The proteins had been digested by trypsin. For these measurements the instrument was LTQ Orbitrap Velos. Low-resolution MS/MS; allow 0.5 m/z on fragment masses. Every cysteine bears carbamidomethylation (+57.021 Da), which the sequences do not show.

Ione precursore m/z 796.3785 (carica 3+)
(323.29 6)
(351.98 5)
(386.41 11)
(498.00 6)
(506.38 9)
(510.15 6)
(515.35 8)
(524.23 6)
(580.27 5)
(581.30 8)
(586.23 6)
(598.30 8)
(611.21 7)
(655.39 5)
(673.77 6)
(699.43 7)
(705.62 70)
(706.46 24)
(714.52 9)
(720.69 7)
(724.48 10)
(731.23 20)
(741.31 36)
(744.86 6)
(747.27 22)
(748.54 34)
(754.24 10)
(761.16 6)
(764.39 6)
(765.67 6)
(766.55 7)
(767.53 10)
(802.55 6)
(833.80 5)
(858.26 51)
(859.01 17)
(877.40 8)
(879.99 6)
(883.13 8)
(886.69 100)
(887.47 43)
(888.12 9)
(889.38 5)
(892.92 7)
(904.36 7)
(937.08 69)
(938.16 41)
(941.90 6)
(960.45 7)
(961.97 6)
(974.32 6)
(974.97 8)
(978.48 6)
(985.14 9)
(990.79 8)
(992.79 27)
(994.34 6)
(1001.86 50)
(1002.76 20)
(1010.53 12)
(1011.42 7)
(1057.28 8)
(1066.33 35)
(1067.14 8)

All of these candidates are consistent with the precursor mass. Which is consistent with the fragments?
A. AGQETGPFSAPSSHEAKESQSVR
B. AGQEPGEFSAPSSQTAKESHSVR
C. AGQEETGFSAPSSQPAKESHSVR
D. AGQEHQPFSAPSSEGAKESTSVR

Option C. The matched b and y ions number 8 for A, 7 for B, 15 for C and 7 for D.

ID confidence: 99%
Peak assignments: {"386.41": "b4", "515.35": "b5", "598.30": "b6-H2O", "655.39": "b7-H2O", "705.62": "y13^2", "714.52": "y6", "741.31": "y14^2", "802.55": "b8-H2O", "858.26": "y16^2", "886.69": "y17^2", "937.08": "y18^2", "960.45": "b10-H2O", "978.48": "b10", "992.79": "y19-H2O^2 or y9-H2O", "1001.86": "y19^2", "1010.53": "y9", "1011.42": "y9 isotope", "1066.33": "y20^2"}